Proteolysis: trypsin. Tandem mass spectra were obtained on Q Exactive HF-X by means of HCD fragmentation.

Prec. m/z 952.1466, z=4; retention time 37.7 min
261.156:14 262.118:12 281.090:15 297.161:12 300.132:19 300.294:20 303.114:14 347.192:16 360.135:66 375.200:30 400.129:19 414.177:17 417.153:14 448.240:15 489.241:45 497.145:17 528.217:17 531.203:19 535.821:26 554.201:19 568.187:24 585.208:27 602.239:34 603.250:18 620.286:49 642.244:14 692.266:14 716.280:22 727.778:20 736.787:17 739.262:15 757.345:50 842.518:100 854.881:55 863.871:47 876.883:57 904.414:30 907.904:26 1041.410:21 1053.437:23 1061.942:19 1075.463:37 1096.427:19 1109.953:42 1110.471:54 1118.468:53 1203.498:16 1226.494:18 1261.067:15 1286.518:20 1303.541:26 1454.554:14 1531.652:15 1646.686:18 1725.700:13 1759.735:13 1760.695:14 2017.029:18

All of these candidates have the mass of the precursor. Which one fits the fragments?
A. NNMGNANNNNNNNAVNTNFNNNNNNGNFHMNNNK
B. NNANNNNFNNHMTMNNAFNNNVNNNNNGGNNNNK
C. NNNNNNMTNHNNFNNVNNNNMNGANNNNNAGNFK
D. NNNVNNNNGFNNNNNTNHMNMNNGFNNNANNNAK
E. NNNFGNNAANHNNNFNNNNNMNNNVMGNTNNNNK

Answer A: NNMGNANNNNNNNAVNTNFNNNNNNGNFHMNNNK. Count the b and y ions that match: 14 for A, 7 for B, 1 for C, 0 for D and 3 for E.

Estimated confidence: 99%
Peak labels:
261.156	y2
262.118	internal-NF
300.132	internal-NAN
303.114	internal-NMG
360.135	b3
375.200	y3
400.129	b4-NH3
414.177	internal-NANN
417.153	b4
489.241	y4
531.203	b5
585.208	b6-NH3
602.239	b6
603.250	y5-NH3
620.286	y5
716.280	b7
757.345	y6
904.414	y7
1109.953	y19-NH3^2+
1118.468	y19^2+
1454.554	b14-NH3
1531.652	y13
1759.735	y15